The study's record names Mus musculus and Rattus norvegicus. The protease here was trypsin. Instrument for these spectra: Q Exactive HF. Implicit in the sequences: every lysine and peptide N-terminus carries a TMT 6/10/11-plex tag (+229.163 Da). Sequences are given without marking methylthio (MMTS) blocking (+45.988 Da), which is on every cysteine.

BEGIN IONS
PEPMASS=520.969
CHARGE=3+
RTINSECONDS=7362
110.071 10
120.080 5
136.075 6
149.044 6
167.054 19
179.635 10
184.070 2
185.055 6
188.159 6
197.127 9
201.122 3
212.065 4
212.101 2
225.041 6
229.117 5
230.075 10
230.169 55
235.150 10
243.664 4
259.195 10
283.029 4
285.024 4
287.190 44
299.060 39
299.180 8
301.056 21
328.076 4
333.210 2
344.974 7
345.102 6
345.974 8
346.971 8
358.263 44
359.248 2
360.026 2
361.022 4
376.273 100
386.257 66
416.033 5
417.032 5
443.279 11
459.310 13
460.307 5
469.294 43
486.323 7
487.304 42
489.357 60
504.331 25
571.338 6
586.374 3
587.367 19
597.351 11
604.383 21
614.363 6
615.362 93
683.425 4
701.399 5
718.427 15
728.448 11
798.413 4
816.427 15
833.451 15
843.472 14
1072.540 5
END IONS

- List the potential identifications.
  GVTQIDNDLK
Match confidence: 99%

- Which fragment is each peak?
  VT internal	201.12
ID internal	229.12
DN internal	230.08
tag ion	230.17
a1	259.20
b1	287.19
DND internal	345.10
a2	358.26
y1-NH3	359.25
y1	376.27
b2	386.26
a3	459.31
b3-H2O	469.29
b3	487.30
y2	489.36
y3-H2O	586.37
a4	587.37
b4-H2O	597.35
y3	604.38
b4	615.36
y4-NH3	701.40
y4	718.43
b5	728.45
y5-NH3	816.43
y5	833.45
b6	843.47
b8	1072.54